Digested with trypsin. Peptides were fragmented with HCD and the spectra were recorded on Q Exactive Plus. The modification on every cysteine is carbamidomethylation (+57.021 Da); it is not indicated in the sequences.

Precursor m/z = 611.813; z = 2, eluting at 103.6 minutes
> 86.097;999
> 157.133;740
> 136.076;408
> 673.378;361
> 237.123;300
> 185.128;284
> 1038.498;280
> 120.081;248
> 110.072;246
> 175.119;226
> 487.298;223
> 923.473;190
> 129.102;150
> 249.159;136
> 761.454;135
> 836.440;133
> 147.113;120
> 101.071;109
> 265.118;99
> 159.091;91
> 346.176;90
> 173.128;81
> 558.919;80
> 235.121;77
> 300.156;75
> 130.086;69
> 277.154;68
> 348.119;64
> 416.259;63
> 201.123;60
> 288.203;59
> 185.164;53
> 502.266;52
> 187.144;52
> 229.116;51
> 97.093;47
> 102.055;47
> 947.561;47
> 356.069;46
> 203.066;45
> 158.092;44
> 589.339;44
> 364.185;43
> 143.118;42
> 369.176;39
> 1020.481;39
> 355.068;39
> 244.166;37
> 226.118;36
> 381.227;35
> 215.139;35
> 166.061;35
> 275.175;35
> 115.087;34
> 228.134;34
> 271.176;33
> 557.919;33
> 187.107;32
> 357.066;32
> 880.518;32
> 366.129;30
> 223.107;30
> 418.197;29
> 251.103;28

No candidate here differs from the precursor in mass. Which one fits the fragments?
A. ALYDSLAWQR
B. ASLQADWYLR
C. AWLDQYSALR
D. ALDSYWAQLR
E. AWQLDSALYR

Option D, ALDSYWAQLR. Totals of matched b and y ions: 4 for A, 2 for B, 2 for C, 10 for D and 1 for E.

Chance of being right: 0.99
Identified fragments:
86.097  imm. L/I
101.071  imm. Q
136.076  imm. Y
157.133  a2
158.092  y1-NH3
159.091  imm. W
175.119  y1
185.128  b2
201.123  LD-CO internal
203.066  DS internal
223.107  SY-CO internal
229.116  LD internal
251.103  SY internal
271.176  y2-NH3
288.203  y2
300.156  b3
348.119  DSY-H2O internal
366.129  DSY internal
369.176  b4-H2O
416.259  y3
487.298  y4
673.378  y5
836.440  y6
923.473  y7
1020.481  y8-H2O
1038.498  y8